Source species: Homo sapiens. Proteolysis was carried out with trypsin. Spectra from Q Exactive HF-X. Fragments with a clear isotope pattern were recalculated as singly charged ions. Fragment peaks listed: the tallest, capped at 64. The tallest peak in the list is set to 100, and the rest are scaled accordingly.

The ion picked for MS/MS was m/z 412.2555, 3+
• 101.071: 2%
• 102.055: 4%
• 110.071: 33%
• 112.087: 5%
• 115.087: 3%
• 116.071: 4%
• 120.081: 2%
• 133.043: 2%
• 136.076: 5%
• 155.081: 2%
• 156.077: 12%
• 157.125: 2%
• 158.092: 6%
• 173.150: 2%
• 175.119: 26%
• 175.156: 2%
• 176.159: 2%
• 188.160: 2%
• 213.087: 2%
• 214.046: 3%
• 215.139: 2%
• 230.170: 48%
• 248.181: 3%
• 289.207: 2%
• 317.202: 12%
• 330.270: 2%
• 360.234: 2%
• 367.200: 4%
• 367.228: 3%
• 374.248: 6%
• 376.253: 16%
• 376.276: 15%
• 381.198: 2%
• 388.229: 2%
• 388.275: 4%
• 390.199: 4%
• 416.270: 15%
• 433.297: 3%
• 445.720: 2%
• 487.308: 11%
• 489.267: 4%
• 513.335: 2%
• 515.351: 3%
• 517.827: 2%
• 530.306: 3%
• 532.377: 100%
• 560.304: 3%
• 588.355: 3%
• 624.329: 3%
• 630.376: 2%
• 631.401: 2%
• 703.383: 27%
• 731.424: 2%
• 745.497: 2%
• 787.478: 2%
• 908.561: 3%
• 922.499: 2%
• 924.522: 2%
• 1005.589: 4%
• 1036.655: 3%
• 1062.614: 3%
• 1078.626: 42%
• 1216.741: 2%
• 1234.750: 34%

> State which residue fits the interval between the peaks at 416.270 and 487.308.
The match is alanine (A): gap 71.038, residue mass 71.037.

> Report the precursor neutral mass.
Using (m/z − 1.00728) × 3, the mass is 1233.745 Da.

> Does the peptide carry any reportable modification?
Yes. To report: a TMT 6/10/11-plex tag on the N-terminus and a TMT 6/10/11-plex tag on K6.

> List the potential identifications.
[TMT6plex]-SVATDK[TMT6plex]R (prob. 0.98)

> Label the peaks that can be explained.
imm(R-NH3) (112.09), y1-NH3 (158.09), y1 (175.12), whole tag (230.17), a1 (289.21), b1 (317.20), a2 (388.28), b2 (416.27), b3 (487.31), y2-NH3 (515.35), y2 (532.38), b4 (588.36), y3-NH3 (630.38), b5 (703.38), y4-NH3 (731.42), precursor (1234.75)

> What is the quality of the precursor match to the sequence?
With a calculated m/z of 412.2555, the error comes to 0.0 ppm.

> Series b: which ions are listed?
b1, b2, b3, b4 and b5.

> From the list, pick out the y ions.
y1 and y2.